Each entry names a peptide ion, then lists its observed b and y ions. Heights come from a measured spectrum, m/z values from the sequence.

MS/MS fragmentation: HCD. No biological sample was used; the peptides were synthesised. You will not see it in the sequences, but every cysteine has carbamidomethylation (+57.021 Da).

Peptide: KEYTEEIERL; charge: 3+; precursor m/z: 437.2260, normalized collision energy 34
    132.102 [0.240] (y1)
    258.145 [0.110] (b2)
    265.668 [0.070] (y4(2+))
    288.203 [0.250] (y2)
    417.246 [1.000] (y3)
    421.208 [0.130] (b3)
    522.256 [0.120] (b4)
    530.330 [0.650] (y4)
    651.298 [0.150] (b5)
    659.372 [0.350] (y5)
    780.341 [0.110] (b6)
    788.415 [0.020] (y6)

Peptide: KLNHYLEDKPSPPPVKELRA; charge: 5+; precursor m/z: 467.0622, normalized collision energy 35
    246.156 [0.056] (y2)
    247.148 [0.074] (b4(2+))
    308.692 [0.148] (y5(2+))
    328.679 [0.074] (b5(2+))
    336.206 [0.074] (y9(3+))
    356.229 [0.037] (b3)
    359.240 [0.519] (y3)
    385.221 [0.093] (b6(2+))
    397.568 [0.185] (y11(3+))
    406.753 [0.222] (y7(2+))
    413.556 [0.037] (b10(3+))
    442.566 [0.222] (b11(3+))
    449.743 [0.056] (b7(2+))
    455.279 [0.833] (y8(2+))
    474.917 [0.296] (b12(3+))
    478.609 [0.037] (y13(3+))
    488.283 [0.926] (y4)
    493.288 [0.352] (b4)
    503.806 [1.000] (y9(2+))
    507.256 [0.241] (b8(2+))
    521.623 [0.037] (y14(3+))
    547.322 [0.222] (y10(2+))
    559.317 [0.130] (y15(3+))
    571.304 [0.019] (b9(2+))
    595.848 [0.185] (y11(2+))
    613.672 [0.019] (y16(3+))
    616.378 [0.574] (y5)
    619.830 [0.056] (b10(2+))
    656.352 [0.056] (b5)
    663.346 [0.037] (b11(2+))
    711.872 [0.037] (b12(2+))
    715.446 [0.111] (y6)
    717.409 [0.037] (y13(2+))
    769.436 [0.019] (b6)
    781.930 [0.037] (y14(2+))
    812.499 [0.259] (y7)
    909.552 [0.167] (y8)
    1006.604 [0.037] (y9)
    1013.505 [0.037] (b8)

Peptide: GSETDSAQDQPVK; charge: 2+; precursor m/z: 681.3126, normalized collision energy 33
    145.061 [0.140] (b2)
    147.113 [0.290] (y1)
    246.181 [0.100] (y2)
    274.103 [0.070] (b3)
    343.234 [1.000] (y3)
    375.151 [0.090] (b4)
    471.293 [0.150] (y4)
    490.178 [0.040] (b5)
    544.765 [0.020] (y10(2+))
    577.210 [0.030] (b6)
    586.320 [0.200] (y5)
    648.247 [0.040] (b7)
    714.378 [0.210] (y6)
    776.306 [0.020] (b8)
    785.415 [0.250] (y7)
    872.447 [0.400] (y8)
    891.333 [0.020] (b9)
    987.474 [0.380] (y9)
    1019.391 [0.020] (b10)
    1088.522 [0.310] (y10)
    1217.564 [0.030] (y11)

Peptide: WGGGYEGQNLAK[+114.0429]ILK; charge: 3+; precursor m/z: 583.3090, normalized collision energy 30
    147.113 [0.310] (y1)
    187.144 [0.020] (y3(2+))
    244.108 [0.050] (b2)
    260.197 [0.210] (y2)
    301.130 [0.020] (b3)
    343.732 [0.030] (y5(2+))
    358.151 [0.020] (b4)
    373.281 [0.170] (y3)
    400.274 [0.070] (y6(2+))
    457.295 [0.030] (y7(2+))
    521.214 [0.110] (b5)
    549.835 [0.060] (y9(2+))
    614.356 [0.040] (y10(2+))
    615.419 [0.290] (y4)
    650.257 [0.100] (b6)
    686.456 [1.000] (y5)
    695.888 [0.050] (y11(2+))
    707.278 [0.080] (b7)
    752.910 [0.120] (y13(2+))
    781.420 [0.230] (y14(2+))
    799.540 [0.280] (y6)
    835.337 [0.080] (b8)
    913.583 [0.450] (y7)
    949.380 [0.100] (b9)
    1041.641 [0.040] (y8)
    1062.464 [0.030] (b10)
    1098.663 [0.140] (y9)
    1227.706 [0.040] (y10)

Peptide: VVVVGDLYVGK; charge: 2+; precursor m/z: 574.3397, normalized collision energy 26
    147.113 [0.030] (y1)
    199.144 [0.890] (b2)
    204.134 [0.060] (y2)
    298.213 [0.390] (b3)
    303.203 [0.060] (y3)
    397.281 [0.040] (b4)
    425.737 [0.020] (y8(2+))
    466.266 [0.050] (y4)
    475.271 [0.090] (y9(2+))
    524.805 [0.010] (y10(2+))
    579.350 [0.050] (y5)
    694.377 [0.050] (y6)
    751.398 [0.740] (y7)
    845.477 [0.020] (b8)
    850.467 [0.660] (y8)
    949.535 [1.000] (y9)
    1048.604 [0.040] (y10)